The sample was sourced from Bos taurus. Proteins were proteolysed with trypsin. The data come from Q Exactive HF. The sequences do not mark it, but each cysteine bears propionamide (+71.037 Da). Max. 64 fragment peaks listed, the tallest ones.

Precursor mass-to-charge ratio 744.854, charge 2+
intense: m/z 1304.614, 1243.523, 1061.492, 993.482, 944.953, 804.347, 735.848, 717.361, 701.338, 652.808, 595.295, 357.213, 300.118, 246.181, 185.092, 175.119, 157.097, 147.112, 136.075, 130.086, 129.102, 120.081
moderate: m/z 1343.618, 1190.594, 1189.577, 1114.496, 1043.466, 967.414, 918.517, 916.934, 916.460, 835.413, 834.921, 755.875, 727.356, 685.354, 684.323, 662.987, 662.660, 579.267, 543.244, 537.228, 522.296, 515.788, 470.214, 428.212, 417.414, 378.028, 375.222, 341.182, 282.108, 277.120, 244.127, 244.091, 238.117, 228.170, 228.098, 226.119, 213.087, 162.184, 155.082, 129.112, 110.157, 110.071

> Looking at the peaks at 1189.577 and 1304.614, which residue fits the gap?
The two peaks differ by 115.037; this matches aspartate (D), residue mass 115.027.

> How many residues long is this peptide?
12 amino acid residues.

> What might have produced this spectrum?
SPDKDNFYFEVK
Confidence: 0.99
Not ruled out: none

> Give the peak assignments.
ion	m/z
F immonium	120.081
y1-H2O	129.102
y1-NH3	130.086
Y immonium	136.075
y1	147.112
a2	157.097
b2	185.092
internal PD	213.087
y2-H2O	228.170
internal DK	244.127
y2	246.181
internal FE	277.120
b3-H2O	282.108
b3	300.118
internal PDK	341.182
y3-H2O	357.213
y3	375.222
b4	428.212
y4	522.296
b5	543.244
y9++	595.295
y10++	652.808
y5	685.354
y11++	701.338
precursor-H2O++	735.848
b7	804.347
b8	967.414
y8	1061.492
b9	1114.496
y9	1189.577
b10	1243.523
y10	1304.614

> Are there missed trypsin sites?
n = 1; after K4.